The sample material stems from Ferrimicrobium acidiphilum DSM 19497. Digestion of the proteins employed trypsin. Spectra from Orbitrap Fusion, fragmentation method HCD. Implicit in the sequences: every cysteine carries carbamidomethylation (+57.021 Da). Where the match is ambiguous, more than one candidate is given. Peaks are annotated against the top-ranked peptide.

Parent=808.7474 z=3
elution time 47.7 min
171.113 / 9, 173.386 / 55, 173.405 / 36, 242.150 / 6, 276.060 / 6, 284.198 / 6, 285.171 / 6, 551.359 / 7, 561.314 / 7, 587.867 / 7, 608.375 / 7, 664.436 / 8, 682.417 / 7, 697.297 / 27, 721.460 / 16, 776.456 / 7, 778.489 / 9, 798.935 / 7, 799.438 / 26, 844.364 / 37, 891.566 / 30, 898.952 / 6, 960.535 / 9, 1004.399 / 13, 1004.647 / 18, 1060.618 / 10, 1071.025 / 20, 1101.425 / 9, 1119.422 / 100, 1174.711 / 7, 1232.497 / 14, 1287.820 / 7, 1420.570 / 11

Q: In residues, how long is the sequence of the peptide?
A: Its length is 23 residues.

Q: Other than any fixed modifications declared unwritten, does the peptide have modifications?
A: Yes, list deamidation on N15.

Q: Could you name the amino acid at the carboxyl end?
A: It is arginine (R).

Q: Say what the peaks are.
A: 697.297 y(6)+; 844.364 y(7)+; 1004.399 y(8)+; 1119.422 y(9)+; 1232.497 y(10)+; 1420.570 y(12)+; 1071.025 y(20)++; 171.113 b(2)+; 284.198 b(3)+; 551.359 b(6)+; 664.436 b(7)+; 721.460 b(8)+; 778.489 b(9)+; 891.566 b(10)+; 1004.647 b(11)+; 1101.425 y(9)-H2O+; 1174.711 b(13)-H2O+; 1287.820 b(14)-H2O+

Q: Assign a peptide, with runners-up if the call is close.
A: VALPLGLGGLISTIN(+0.98)CFSSTSCR (high)